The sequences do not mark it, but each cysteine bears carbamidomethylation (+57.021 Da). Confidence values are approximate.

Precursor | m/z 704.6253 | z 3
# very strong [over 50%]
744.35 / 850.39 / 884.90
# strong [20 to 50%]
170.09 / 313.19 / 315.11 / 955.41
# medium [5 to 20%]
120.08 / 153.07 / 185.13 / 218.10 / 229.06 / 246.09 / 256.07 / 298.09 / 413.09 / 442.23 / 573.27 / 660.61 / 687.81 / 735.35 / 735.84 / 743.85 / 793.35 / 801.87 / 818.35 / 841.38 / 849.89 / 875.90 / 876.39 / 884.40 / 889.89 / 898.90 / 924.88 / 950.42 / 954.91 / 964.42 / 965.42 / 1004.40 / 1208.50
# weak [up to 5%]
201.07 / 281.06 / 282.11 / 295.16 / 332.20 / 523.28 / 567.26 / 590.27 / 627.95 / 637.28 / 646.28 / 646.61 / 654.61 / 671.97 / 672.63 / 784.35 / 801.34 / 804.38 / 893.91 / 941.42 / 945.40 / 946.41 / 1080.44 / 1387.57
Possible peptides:
1. NMS[Phospho]PDLR[Label:13C(6)15N(4)]QDFNMMEQR[Label:13C(6)15N(4)], near certain, 99%
Calculated mass: 2110.8539 Da | Error: +0.1 ppm | Share of listed intensity explained: 66% | Source protein: Gamma-adducin (ADD3, Q9UEY8) | Organism: Homo sapiens | Neutral mass: 2110.854 Da | Residues the ladder does not order: N1-M2, N11-M12
Explained peaks: 120.08 [immonium F], 185.13 [y1], 218.10 [a2], 229.06 [b2-17], 246.09 [b2], 313.19 [y2], 315.11 [b3-98], 413.09 [b3], 442.23 [y3], 523.28 [int(DLR[Label:13C(6)15N(4)]Q)], 567.26 [y13(3+)], 573.27 [y4], 671.97 [parent-98(3+)], 687.81 [y10(2+)], 735.35 [int(PDLR[Label:13C(6)15N(4)]QD)], 735.84 [y11-17(2+)], 744.35 [y11(2+)], 793.35 [y12-17(2+)], 801.87 [y12(2+)], 818.35 [y6], 841.38 [y13-18(2+)], 850.39 [y13(2+)], 884.90 [y14-98(2+)], 924.88 [y14-18(2+)], 950.42 [y15-98(2+)], 965.42 [y7], 1080.44 [y8], 1208.50 [y9]

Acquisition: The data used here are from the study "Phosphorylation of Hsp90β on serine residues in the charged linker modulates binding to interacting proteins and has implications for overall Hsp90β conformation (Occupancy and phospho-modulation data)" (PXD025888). The biological material was derived from Homo sapiens. Instrument used: Orbitrap Fusion.